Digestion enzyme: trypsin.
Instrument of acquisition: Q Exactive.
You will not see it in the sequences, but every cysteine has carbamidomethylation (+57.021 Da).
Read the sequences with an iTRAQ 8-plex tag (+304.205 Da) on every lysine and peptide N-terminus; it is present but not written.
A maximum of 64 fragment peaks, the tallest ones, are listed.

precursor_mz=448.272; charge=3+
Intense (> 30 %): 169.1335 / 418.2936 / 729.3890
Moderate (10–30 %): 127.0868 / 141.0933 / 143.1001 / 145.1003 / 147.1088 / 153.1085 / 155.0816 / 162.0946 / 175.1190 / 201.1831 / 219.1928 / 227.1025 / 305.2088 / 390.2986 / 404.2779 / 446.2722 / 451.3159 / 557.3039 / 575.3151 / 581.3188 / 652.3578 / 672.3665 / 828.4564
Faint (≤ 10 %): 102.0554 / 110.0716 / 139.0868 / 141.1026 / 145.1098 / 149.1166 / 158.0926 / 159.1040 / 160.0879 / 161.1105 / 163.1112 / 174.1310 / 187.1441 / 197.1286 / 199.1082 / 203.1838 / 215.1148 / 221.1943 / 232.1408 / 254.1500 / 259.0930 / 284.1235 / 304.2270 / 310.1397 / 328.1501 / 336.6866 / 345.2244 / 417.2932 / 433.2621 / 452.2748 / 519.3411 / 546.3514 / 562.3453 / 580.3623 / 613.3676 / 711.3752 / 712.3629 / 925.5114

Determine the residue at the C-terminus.
Arginine [R].

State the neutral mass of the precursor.
(m/z − 1.00728) × 3 = 1341.794 Da.

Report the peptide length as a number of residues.
It has 10 residues.

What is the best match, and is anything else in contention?
IPVGPETLGR (confidence 0.99)

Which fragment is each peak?
102.06 imm(E)
127.09 int(GP-CO)
155.08 int(GP)
158.09 y1-NH3
169.13 int(PV-CO)
175.12 y1
197.13 int(PV)
199.11 int(PE-CO)
215.11 y2-NH3
227.10 int(PE)
232.14 y2
254.15 int(PVG)
284.12 int(GPE)
310.14 int(PET-H2O)
328.15 int(PET)
336.69 y6++
345.22 y3
390.30 a1
418.29 b1
446.27 y4
557.30 y5-H2O
575.32 y5
672.37 y6
711.38 y7-H2O
712.36 y7-NH3
729.39 y7
828.46 y8
925.51 y9

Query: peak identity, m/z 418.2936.
Assignment for m/z 418.2936: b1, i.e. the first residue (I), charge 1+.